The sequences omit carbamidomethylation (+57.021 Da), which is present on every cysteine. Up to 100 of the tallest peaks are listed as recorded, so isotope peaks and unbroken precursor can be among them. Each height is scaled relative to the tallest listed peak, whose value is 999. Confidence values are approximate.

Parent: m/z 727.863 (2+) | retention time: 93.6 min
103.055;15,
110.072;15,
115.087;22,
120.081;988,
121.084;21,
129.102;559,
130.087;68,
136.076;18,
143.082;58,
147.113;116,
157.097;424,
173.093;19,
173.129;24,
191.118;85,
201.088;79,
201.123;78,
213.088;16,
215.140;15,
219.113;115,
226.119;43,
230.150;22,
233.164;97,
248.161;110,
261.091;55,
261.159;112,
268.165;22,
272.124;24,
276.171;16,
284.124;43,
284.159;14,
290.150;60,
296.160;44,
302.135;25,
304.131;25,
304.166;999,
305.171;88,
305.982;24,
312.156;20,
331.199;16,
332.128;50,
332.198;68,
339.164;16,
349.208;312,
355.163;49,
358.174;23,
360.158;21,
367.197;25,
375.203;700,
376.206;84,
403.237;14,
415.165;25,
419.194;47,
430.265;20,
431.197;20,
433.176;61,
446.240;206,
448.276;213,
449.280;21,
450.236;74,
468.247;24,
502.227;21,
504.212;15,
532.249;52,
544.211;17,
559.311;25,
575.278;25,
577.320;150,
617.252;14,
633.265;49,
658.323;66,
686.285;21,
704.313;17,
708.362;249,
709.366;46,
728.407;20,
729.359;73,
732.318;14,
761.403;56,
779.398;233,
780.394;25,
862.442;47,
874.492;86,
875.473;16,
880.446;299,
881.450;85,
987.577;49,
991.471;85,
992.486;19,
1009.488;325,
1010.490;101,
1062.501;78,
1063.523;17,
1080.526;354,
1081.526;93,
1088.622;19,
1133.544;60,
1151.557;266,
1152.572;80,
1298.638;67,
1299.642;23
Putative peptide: (carb)-LFAAETAMEVTTK
Chance of being right: 0.90
Theoretical neutral mass: 1453.7123 Da | Intensity explained: 85% | Organism: Clostridioides difficile | Neutral mass: 1453.711 Da | Residues the ladder does not order: none
Fragment matches: y1 = 147.11, y2 = 248.16, y3 = 349.21, y4 = 448.28, y5 = 577.32, y6 = 708.36, y7 = 779.40, y8 = 880.45, y9 = 1009.49, y10 = 1080.53, y11 = 1151.56, y12 = 1298.64, b1 = 157.10, b2 = 304.17, b3 = 375.20, b4 = 446.24, b5 = 575.28, y1-NH3 = 130.09, y2-H2O = 230.15, y3-H2O = 331.20, y4-H2O = 430.27, y5-H2O = 559.31, y8-H2O = 862.44, y9-H2O = 991.47, y10-NH3++ = 532.25, y11-H2O = 1133.54, b6-H2O = 658.32, a1 = 129.10, a2 = 276.17, int AA-CO = 115.09, int AA = 143.08, int TA = 173.09, int VT-CO = 173.13, int FA-CO = 191.12, int AE = 201.09, int VT = 201.12, int FA = 219.11, int ME = 261.09, int AAE = 272.12, int AET-H2O = 284.12, int FAA = 290.15, int AET = 302.14, int TAM = 304.13, int AME = 332.13, int MEV = 360.16, int FAAE = 419.19, int AMEV = 431.20, int ETAM = 433.18, immonium F = 120.08, immonium F 13C = 121.08, b2 13C = 305.17, b3 13C = 376.21, y4 13C = 449.28, y6 13C = 709.37, y7 13C = 780.39, y8 13C = 881.45, y9 13C = 1010.49, y10 13C = 1081.53, y12 13C = 1299.64

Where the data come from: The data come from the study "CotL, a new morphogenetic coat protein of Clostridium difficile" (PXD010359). The sample comes from Clostridioides difficile 630. Sample conditions: strain: 630; material: spores; extract: total spore proteins, urea 8 M. Peptides were generated by digestion with trypsin. Data were collected with HCD fragmentation on Q Exactive HF.